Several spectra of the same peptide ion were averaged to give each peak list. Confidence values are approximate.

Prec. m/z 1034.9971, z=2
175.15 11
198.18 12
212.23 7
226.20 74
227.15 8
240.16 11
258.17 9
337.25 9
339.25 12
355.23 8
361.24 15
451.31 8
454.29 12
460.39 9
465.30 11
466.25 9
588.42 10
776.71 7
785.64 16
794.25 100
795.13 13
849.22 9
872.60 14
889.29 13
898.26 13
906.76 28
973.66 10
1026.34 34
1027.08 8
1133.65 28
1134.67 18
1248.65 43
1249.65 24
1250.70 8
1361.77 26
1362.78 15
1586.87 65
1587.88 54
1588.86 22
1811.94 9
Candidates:
- QEPQPQIDC[Carbamidomethyl]TGNLQVWR: 0.99
Modified residues: carbamidomethylation on C9 | Molecular formula: C88H137N27O29S | Calculated monoisotopic mass: 2067.9796 Da | Share of listed intensity explained: 70% | Backbone bonds with an ion: 12 of 16 | Residues the ladder does not order: Q1-E2, P5-Q6, G11-L13
Ion assignments:
175.15 11 y_1
198.18 12 none
212.23 7 none
226.20 74 none
227.15 8 none
240.16 11 b_2-H2O
258.17 9 b_2
337.25 9 b_3-H2O
339.25 12 none
355.23 8 b_3
361.24 15 y_2
451.31 8 none
454.29 12 none
460.39 9 y_3
465.30 11 b_4-H2O
466.25 9 none
588.42 10 y_4
776.71 7 none
785.64 16 none
794.25 100 y_13²⁺
795.13 13 none
849.22 9 y_14-H2O²⁺
872.60 14 y_7
889.29 13 none
898.26 13 none
906.76 28 y_15²⁺
973.66 10 y_8
1026.34 34 parent-H2O²⁺
1027.08 8 none
1133.65 28 y_9
1134.67 18 y_9 M+1
1248.65 43 y_10
1249.65 24 y_10 M+1
1250.70 8 none
1361.77 26 y_11
1362.78 15 y_11 M+1
1586.87 65 y_13
1587.88 54 y_13 M+1
1588.86 22 none
1811.94 9 y_15

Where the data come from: Derived from Zea mays. Which fragmentation method? HCD. Expect fragment mass errors of up to 0.5 m/z.